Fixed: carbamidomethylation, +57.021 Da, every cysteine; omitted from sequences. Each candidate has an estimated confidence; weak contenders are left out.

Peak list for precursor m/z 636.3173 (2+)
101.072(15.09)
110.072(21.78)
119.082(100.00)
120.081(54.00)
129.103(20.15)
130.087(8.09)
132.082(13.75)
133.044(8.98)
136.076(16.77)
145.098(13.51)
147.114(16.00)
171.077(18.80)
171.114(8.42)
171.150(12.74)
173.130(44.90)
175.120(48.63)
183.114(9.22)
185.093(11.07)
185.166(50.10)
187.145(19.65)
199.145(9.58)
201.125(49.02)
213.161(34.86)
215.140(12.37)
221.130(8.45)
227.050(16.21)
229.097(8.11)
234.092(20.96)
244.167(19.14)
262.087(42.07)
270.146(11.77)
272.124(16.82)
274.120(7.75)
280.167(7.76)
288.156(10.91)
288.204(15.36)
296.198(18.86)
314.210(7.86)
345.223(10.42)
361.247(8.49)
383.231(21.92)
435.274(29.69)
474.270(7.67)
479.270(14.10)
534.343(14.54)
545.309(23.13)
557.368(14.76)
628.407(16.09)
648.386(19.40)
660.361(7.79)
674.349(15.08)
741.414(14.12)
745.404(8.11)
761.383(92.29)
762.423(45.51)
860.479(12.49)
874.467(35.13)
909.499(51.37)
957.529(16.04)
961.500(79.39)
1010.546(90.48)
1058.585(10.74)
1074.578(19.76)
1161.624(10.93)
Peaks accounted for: 175.120 [y1 +R], 288.204 [y2 +L], 435.274 [y3 +F], 534.343 [y4 +V], 648.386 [y5 +N], 762.423 [y6 +N], 909.499 [y7 +F], 1010.546 [y8 +T], 262.087 [b2 +TC], 745.404 [y6-NH3], 234.092 [a2], 120.081 [F immonium], 133.044 [C(cam) immonium]
Candidate: TCTFNNVFLR [0.99]
Share of listed intensity explained: 30% | Species: Candida albicans | Neutral mass: 1270.620 Da | Order taken from the database: T1-C2

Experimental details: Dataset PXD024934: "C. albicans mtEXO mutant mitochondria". Species sampled: Candida albicans. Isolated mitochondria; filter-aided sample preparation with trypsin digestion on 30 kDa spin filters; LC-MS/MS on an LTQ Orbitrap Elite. Recorded for this sample: material: isolated mitochondria; extract: FASP trypsin digest. The protein sample was treated with trypsin for digestion. The fragmentation method was HCD, and the measurements were made on LTQ Orbitrap Elite.